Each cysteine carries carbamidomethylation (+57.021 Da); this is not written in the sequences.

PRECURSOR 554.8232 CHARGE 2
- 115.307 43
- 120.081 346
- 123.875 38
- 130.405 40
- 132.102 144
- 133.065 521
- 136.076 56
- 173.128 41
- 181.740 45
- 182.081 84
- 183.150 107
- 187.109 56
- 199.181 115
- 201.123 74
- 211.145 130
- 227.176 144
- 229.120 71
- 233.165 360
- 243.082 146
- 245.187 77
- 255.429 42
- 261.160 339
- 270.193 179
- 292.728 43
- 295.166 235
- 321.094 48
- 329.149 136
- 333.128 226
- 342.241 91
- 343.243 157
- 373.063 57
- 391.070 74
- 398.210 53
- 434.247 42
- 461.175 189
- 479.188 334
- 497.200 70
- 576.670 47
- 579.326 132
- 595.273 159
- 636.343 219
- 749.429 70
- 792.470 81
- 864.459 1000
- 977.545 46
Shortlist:
1. RIPPDGLDIL: 99%
PTMs: none; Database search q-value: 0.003; Species: Danio rerio; Observed mass: 1107.632 Da; Termini: one end was not made by the enzyme; Order not fixed by the main ion series: R1-I2, P3-D5
Ion assignments: 132.102: y1 | 227.176: y2-H2O | 245.187: y2 | 270.193: b2 | 579.326: b5 | 595.273: internal PPDGLD | 636.343: b6 | 749.429: b7 | 864.459: b8 | 977.545: b9

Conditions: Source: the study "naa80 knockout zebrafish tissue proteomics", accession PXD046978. The sample under study is from Danio rerio. Conditions of this sample: material: gut; genotype: wild type. Cleavage enzyme: trypsin. Fragmentation: HCD; instrument: Orbitrap Exploris 480.